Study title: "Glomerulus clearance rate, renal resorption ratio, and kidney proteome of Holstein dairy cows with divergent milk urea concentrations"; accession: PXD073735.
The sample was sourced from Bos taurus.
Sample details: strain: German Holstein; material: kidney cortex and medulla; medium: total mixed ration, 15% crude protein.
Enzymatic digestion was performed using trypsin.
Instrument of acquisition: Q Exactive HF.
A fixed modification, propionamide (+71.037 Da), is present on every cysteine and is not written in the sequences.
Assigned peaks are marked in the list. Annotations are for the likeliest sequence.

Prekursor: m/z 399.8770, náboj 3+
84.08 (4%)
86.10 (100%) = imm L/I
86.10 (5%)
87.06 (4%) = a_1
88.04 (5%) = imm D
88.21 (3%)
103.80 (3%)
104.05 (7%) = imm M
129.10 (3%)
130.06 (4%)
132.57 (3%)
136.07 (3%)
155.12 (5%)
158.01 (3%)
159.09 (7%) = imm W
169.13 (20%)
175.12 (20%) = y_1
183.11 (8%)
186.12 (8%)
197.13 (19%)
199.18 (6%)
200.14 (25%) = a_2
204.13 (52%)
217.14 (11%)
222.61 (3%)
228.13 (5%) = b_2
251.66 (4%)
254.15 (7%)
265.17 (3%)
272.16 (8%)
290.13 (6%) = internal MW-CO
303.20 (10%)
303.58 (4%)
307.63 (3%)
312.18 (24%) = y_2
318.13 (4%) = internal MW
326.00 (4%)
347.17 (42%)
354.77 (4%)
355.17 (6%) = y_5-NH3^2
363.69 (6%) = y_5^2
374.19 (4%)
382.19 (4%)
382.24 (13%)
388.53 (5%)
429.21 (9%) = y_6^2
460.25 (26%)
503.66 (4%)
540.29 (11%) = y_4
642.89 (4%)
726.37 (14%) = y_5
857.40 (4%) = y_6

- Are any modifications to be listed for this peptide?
  Nope.

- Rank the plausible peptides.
  NIIMWLDHR - confident

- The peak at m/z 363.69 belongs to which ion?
  The ion at m/z 363.69 is y_5^2, corresponding to the last 5 residues (WLDHR), charge 2+.

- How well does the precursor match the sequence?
  Against the calculated m/z of 399.8781, the error is -2.7 ppm.

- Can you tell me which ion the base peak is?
  It is imm L/I at m/z 86.10: the immonium ion of leucine or isoleucine.